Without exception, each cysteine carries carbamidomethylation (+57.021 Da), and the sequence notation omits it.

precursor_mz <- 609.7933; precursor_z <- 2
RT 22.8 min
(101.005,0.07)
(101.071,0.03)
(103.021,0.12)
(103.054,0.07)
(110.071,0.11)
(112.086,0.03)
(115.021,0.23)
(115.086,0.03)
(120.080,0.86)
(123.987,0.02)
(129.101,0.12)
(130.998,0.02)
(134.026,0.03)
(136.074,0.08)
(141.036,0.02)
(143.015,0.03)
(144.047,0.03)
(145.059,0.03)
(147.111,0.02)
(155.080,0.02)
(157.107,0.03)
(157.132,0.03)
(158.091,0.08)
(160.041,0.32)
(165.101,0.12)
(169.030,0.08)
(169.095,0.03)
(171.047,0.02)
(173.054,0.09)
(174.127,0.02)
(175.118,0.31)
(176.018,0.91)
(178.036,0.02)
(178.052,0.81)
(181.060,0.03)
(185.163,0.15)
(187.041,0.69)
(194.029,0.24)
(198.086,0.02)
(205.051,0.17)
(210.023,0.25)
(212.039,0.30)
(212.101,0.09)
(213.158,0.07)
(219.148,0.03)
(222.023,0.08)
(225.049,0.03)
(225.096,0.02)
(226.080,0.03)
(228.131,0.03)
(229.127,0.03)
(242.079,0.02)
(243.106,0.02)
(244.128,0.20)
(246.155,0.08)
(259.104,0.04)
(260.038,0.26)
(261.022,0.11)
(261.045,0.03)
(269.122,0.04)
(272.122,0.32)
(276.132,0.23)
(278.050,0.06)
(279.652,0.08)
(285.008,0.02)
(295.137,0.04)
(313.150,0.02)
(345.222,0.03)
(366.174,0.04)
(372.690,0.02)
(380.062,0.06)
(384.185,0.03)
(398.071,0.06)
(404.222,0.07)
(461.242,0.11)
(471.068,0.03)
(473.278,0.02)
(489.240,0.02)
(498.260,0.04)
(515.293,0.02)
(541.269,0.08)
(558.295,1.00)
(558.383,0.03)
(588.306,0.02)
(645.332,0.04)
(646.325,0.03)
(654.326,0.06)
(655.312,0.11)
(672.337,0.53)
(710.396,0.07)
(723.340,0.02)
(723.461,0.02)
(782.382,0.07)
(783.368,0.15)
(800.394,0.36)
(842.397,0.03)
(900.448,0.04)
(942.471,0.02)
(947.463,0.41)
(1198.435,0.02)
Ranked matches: {"DGVFQNPGGTAR": 0.99}
Modifications: none; Elemental formula: C51H79N17O18; Theoretical neutral mass: 1217.5789 Da; Explained intensity: 45%; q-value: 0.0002; Protein match: Metallo-beta-lactamase domain-containing protein (SCO6776, Q9X7X1); Location: 12-23; Species: Streptomyces coelicolor; Neutral mass: 1217.572 Da
Peak labels: 175.118 -> y1; 246.155 -> y2; 404.222 -> y4; 461.242 -> y5; 558.295 -> y6; 279.652 -> y6++; 672.337 -> y7; 800.394 -> y8; 947.463 -> y9; 173.054 -> b2; 272.122 -> b3; 157.107 -> y1-H2O; 158.091 -> y1-NH3; 229.127 -> y2-NH3; 541.269 -> y6-NH3; 654.326 -> y7-H2O; 655.312 -> y7-NH3; 782.382 -> y8-H2O; 783.368 -> y8-NH3; 145.059 -> a2; 244.128 -> a3; 155.080 -> internal PG; 212.101 -> internal NP; 243.106 -> internal QN; 269.122 -> internal NPG; 276.132 -> internal FQ; 313.150 -> internal PGGT; 384.185 -> internal PGGTA; 489.240 -> internal VFQN; 101.071 -> imm(Q); 112.086 -> imm(R-NH3); 120.080 -> imm(F)

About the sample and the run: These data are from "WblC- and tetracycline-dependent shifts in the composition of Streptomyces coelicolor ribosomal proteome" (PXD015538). The sample analysed here came from Streptomyces coelicolor A3(2). Sample details: strain: A3(2); material: 70S ribosome fraction; genotype: wild type; treatment: untreated. enzyme=trypsin. The instrument in this experiment was Q Exactive; ions were fragmented by HCD.